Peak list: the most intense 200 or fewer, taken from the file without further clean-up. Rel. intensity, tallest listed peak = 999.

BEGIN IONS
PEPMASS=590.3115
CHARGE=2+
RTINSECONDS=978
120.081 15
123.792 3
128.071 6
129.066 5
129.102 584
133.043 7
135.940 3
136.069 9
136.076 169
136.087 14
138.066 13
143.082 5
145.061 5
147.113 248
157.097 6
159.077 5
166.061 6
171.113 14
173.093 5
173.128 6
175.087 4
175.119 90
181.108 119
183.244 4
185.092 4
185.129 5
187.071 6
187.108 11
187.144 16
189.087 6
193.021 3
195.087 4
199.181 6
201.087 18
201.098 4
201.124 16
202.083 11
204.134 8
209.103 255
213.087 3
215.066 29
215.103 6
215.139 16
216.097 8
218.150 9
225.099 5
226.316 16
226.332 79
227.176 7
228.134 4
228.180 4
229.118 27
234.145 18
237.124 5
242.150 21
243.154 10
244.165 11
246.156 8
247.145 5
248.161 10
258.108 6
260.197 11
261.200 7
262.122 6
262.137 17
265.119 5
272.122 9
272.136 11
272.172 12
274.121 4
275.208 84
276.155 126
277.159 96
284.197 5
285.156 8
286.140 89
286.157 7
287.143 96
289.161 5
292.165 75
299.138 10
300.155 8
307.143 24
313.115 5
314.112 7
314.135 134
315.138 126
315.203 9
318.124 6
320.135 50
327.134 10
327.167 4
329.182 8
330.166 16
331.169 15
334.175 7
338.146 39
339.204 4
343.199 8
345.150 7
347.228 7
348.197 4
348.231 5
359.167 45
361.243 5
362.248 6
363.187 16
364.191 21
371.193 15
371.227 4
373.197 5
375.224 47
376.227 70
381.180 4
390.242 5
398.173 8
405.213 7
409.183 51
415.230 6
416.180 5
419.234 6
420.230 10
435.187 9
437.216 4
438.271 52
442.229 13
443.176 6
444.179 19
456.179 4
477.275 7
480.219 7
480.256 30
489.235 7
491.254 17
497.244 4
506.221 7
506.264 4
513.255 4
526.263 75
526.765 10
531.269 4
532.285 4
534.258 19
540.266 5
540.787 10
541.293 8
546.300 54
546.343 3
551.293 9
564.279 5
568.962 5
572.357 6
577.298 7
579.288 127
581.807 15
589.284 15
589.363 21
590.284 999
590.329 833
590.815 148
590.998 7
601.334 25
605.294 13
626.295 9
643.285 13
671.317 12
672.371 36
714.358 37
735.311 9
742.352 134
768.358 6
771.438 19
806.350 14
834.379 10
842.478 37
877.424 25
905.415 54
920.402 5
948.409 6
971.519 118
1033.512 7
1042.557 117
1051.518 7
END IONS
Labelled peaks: 129.10 y1-H2O; 209.10 b2; 147.11 y1; 136.08 Y immonium; 742.35 b7; 579.29 b6; 181.11 a2; 971.52 y8; 1042.56 y9; 275.21 y2; 526.26 internal-AYYK; 292.17 internal-YK; 905.42 b8; 438.27 y3; 409.18 b4; 320.14 b3-H2O; 338.15 b3; 842.48 y7; 714.36 a7; 672.37 y5; 601.33 y4; 877.42 a8; 242.15 internal-AVA; 771.44 y6; 201.09 internal-AE; 371.19 internal-AEAV; 171.11 internal-AV; 299.14 internal-YY-CO; 327.13 internal-YY; 272.12 internal-AEA; 551.29 a6; 300.16 internal-EAV; 398.17 internal-AYY; 334.18 internal-VAY; 1033.51 b9; 405.21 internal-AVAY; 173.09 internal-AE-CO
Sequences that fit:
* HAEAVAYYKK, very high
Elemental formula: C55H82N14O15
Theoretical neutral mass: 1178.6084 Da
Precursor error: +0.0 ppm
Share of listed intensity explained: 39%
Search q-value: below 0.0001
Protein: Small glutamine-rich tetratricopeptide repeat-containing protein alpha (Sgta, O70593)
Position in protein: 175-184
Organism: Rattus norvegicus
Neutral mass: 1178.608 Da
Stretches of unproven order: none

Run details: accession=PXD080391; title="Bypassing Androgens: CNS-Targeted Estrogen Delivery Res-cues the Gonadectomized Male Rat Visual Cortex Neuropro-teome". The origin of the sample is Rattus norvegicus. Recorded for this sample: strain: Brown Norway; material: visual cortex. Proteins were proteolysed with trypsin. Data were collected on Orbitrap Exploris 480.